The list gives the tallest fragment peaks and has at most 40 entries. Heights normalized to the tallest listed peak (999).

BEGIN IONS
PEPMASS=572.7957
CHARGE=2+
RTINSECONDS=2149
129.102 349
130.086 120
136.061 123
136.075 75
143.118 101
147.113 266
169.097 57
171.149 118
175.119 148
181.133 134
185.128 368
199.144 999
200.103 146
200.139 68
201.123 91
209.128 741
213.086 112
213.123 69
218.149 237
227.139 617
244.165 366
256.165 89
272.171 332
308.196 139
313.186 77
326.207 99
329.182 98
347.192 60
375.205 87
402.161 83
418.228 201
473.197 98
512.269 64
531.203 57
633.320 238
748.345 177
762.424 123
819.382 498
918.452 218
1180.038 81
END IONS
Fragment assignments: a2 at 199.144; b2-18 at 209.128; b2 at 227.139; y8 at 819.382; y1-18 at 129.102; y1 at 147.113; y6 at 633.320; y2 at 218.149; y9 at 918.452; y4 at 418.228; y7 at 748.345; int. QA at 200.103; b3-18 at 308.196; y1-17 at 130.086; b3 at 326.207; y3-18 at 329.182; y2-17 at 201.123; int. ADSQ at 402.161; y2-18 at 200.139; b5 at 512.269; y3 at 347.192
First choice: (+26.02)-LSVADSQAEAK
Chance of being right: 85%
Mods: an acetaldehyde adduct on the N-terminus
Theoretical neutral mass: 1143.5772 Da
Intensity explained: 68%
Backbone bonds with an ion: 8 of 10
From protein: Stalled ribosome sensor GCN1 (GCN1, Q92616)
Protein's organism: Homo sapiens
Neutral mass: 1143.577 Da
Order taken from the database: L1-S2, S6-Q7

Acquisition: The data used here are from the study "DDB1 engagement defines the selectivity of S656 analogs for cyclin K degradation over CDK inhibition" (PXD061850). Origin (species): Homo sapiens. Protein digestion was performed with trypsin. The instrument in this experiment was Q Exactive HF; ions were fragmented by HCD.